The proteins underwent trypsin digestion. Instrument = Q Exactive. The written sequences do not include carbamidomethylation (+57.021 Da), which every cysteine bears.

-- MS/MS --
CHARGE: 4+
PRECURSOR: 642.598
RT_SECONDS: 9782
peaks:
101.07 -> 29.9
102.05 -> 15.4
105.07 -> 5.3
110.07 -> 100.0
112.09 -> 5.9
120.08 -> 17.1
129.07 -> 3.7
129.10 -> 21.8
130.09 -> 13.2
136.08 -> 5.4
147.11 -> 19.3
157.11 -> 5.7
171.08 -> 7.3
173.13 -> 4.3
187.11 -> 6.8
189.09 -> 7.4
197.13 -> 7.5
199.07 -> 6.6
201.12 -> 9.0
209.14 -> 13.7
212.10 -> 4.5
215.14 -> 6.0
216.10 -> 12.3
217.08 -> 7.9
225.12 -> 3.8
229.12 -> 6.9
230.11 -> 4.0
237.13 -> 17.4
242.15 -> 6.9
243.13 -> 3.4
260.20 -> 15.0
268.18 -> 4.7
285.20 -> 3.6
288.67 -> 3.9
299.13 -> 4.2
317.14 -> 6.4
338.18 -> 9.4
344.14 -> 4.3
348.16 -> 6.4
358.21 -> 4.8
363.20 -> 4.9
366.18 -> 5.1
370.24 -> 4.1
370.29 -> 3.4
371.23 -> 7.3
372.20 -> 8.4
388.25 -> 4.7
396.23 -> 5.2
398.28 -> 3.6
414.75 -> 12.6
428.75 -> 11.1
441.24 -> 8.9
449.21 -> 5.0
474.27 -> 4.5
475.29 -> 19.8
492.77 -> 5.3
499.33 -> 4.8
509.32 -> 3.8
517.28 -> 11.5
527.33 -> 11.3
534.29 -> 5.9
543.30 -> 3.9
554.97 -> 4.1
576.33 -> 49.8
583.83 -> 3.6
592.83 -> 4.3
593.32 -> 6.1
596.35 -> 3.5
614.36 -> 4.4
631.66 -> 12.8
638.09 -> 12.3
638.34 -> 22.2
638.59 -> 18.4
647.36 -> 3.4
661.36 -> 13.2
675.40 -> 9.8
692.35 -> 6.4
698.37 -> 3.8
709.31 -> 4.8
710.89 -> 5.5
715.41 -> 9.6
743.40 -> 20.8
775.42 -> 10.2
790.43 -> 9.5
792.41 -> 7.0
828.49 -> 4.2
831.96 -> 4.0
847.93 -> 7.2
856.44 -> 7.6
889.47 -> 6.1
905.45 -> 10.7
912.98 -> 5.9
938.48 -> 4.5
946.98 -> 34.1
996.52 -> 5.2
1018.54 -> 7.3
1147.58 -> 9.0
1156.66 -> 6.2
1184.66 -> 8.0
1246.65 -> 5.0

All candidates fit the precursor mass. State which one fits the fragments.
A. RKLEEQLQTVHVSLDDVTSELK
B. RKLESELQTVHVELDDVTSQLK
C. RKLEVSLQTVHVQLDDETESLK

Selected: B, RKLESELQTVHVELDDVTSQLK.

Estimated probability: 99%
Interpreted peaks: 147.11: y1+; 260.20: y2+; 388.25: y3+; 475.29: y4+; 576.33: y5+; 288.67: y5++; 675.40: y6+; 790.43: y7+; 905.45: y8+; 1018.54: y9+; 1147.58: y10+; 1246.65: y11+; 692.35: y12++; 792.41: y14++; 856.44: y15++; 912.98: y16++; 285.20: b2+; 398.28: b3+; 527.33: b4+; 614.36: b5+; 743.40: b6+; 372.20: b6++; 428.75: b7++; 492.77: b8++; 543.30: b9++; 1184.66: b10+; 592.83: b10++; 661.36: b11++; 441.24: b11+++; 710.89: b12++; 474.27: b12+++; 775.42: b13++; 517.28: b13+++; 831.96: b14++; 554.97: b14+++; 889.47: b15++; 593.32: b15+++; 946.98: b16++; 631.66: b16+++; 996.52: b17++; 698.37: b18+++; 129.10: y1-H2O+; 130.09: y1-NH3+; 370.24: y3-H2O+; 371.23: y3-NH3+; 847.93: y15-NH3++; 268.18: b2-NH3+; 509.32: b4-H2O+; 596.35: b5-H2O+; 363.20: b6-H2O++; 534.29: b9-H2O++; 583.83: b10-H2O++; 938.48: b16-NH3++; 370.29: a3+; 499.33: a4+; 715.41: a6+; 1156.66: a10+; 638.09: parent-H2O++++; 638.34: parent-NH3++++; 171.08: internal TS-H2O; 173.13: internal TV-CO; 189.09: internal TS; 199.07: internal ES-H2O; 201.12: internal TV; 209.14: internal VH-CO; 212.10: internal QT-H2O; 215.14: internal LE-CO; 216.10: internal SQ; 217.08: internal ES; 225.12: internal LE-H2O; 229.12: internal VE; 230.11: internal QT; 237.13: internal VH; 242.15: internal LQ; 243.13: internal LE; 299.13: internal TSQ-H2O; 317.14: internal TSQ; 338.18: internal TVH; 344.14: internal LDD; 348.16: internal HVE-H2O; 366.18: internal HVE; 101.07: imm(Q); 102.05: imm(E); 110.07: imm(H); 112.09: imm(R-NH3); 638.59: parent-NH3++++ isotope